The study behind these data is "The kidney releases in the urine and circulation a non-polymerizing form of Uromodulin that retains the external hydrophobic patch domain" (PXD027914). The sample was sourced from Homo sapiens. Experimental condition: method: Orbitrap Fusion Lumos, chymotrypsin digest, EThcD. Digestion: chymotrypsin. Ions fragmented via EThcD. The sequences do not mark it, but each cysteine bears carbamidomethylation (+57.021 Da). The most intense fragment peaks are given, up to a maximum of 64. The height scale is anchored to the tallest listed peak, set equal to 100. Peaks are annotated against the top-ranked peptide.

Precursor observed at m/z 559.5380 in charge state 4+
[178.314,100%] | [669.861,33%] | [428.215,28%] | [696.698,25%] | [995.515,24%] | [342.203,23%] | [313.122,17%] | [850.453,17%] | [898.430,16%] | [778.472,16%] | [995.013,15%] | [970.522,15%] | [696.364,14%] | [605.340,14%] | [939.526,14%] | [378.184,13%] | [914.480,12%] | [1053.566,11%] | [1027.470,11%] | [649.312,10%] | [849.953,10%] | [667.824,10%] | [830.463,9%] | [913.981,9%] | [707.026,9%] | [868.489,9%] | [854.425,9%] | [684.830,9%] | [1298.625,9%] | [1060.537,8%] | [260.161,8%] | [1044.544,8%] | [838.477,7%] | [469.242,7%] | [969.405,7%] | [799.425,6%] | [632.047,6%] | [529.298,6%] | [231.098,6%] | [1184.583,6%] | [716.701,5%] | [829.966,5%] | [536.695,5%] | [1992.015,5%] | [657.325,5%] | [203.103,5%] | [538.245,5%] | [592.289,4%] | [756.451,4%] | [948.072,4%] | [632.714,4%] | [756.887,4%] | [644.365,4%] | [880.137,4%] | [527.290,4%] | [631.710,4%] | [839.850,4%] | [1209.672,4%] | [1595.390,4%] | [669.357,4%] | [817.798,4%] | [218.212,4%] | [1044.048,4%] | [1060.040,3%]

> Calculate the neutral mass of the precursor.
2234.123 Da, obtained as 4 × (m/z − 1.00728).

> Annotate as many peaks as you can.
203.103 (a2), 231.098 (b2), 313.122 (y2), 527.290 (c10++), 529.298 (c5), 538.245 (z4), 592.289 (z9++), 605.340 (c11++), 649.312 (z10++), 657.325 (y10++), 669.861 (c12++), 684.830 (z11++), 696.364 (c18+++), 696.698 (c18+++ isotope), 756.887 (y12++), 799.425 (c14++), 849.953 (c15++), 850.453 (y7-CH4SO), 854.425 (z14++), 868.489 (c8), 898.430 (z7), 913.981 (c16++), 914.480 (c16++ isotope), 939.526 (c9), 970.522 (c17++), 995.013 (z17++), 995.515 (z17++ isotope), 1027.470 (z8), 1044.048 (c18++), 1044.544 (c18++ isotope), 1053.566 (c10), 1184.583 (z9+H), 1209.672 (c11), 1298.625 (z10+H)

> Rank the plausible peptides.
TEAPLNPKANREKMTQIM(+15.99)F 99%

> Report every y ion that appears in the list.
y2, y10 and y12.